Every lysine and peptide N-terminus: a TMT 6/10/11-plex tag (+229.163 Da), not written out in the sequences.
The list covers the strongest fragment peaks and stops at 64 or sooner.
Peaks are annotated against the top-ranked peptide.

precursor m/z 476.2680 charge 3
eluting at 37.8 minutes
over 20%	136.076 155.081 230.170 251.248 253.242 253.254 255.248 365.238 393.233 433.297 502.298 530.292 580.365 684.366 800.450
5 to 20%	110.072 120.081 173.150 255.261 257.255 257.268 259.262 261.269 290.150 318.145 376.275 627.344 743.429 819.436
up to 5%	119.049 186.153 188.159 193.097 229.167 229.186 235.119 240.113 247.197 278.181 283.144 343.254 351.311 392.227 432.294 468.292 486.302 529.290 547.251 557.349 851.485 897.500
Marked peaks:
- 376.28: y1 +K
- 433.30: y2 +G
- 580.37: y3 +F
- 743.43: y4 +Y
- 800.45: y5 +G
- 897.50: y6 +P
- 393.23: b1 +Y
- 530.29: b2 +H
- 627.34: b3 +P
- 684.37: b4 +G
- 365.24: a1
- 502.30: a2
- 155.08: int. PG
- 235.12: int. HP
- 318.15: int. PGY
- 110.07: imm(H)
- 120.08: imm(F)
- 136.08: imm(Y)
- 230.17: tag ion
Proposed peptides:
1) YHPGYFGK (prob. 0.99)
Modified residues: only the fixed ones
Molecular formula: C64[13C]8H101N13[15N]2O15
Precursor error: +0.8 ppm
Share of listed intensity explained: 70%
Bond coverage: 7 of 7
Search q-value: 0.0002
Measured neutral mass: 1425.782 Da
Residues whose order the peaks leave open: none

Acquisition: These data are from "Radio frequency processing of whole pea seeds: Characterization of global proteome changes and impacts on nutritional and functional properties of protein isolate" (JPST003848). This sample is of Lathyrus oleraceus subsp. oleraceus origin. Experimental condition: material: seed protein isolate. Protease: trypsin. Spectra were acquired on Q Exactive.